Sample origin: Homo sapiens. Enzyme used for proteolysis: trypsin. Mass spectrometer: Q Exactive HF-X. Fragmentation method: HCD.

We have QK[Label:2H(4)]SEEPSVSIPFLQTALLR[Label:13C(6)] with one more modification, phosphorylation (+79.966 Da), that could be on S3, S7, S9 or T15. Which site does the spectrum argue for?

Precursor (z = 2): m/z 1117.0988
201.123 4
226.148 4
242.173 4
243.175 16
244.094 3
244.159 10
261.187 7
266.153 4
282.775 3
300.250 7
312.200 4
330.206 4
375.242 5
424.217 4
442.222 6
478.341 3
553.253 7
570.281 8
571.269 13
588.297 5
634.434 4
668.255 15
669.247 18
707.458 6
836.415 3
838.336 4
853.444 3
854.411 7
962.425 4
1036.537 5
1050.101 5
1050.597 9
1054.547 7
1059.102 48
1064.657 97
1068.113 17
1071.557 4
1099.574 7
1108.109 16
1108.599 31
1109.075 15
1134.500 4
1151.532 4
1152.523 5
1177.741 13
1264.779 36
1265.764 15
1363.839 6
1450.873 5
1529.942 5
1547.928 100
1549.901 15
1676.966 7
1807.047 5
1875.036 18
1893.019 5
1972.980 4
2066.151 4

Putting the modification on S3 matches y13+ at 1450.873, y14+ at 1547.928 and y15+ at 1676.966; putting it on S7 does not. The modification must be on S3, not on S9, to fit y11+ at 1264.779, y14+ at 1547.928 and y15+ at 1676.966. Supporting ion data: y9+ at 1064.657, y11+ at 1264.779 and y14+ at 1547.928. Fit: S3, not T15. The residue carrying it is S3: QK[Label:2H(4)]S[Phospho]EEPSVSIPFLQTALLR[Label:13C(6)].

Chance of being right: 0.99
Annotation: 201.123 -> internal SI, 243.175 -> b2-H2O+, 244.159 -> b2-NH3+, 261.187 -> b2+, 330.206 -> b3-H3PO4+, 478.341 -> y4+, 588.297 -> b5-H3PO4+, 668.255 -> b5-H2O+, 669.247 -> b5-NH3+, 707.458 -> y6+, 1064.657 -> y9+, 1068.113 -> p-H3PO4++, 1071.557 -> b10-H3PO4+, 1108.109 -> p-H2O++, 1108.599 -> p-NH3++, 1151.532 -> b10-H2O+, 1152.523 -> b10-NH3+, 1177.741 -> y10+, 1264.779 -> y11+, 1363.839 -> y12+, 1450.873 -> y13+, 1547.928 -> y14+, 1676.966 -> y15+, 1875.036 -> y17-H3PO4+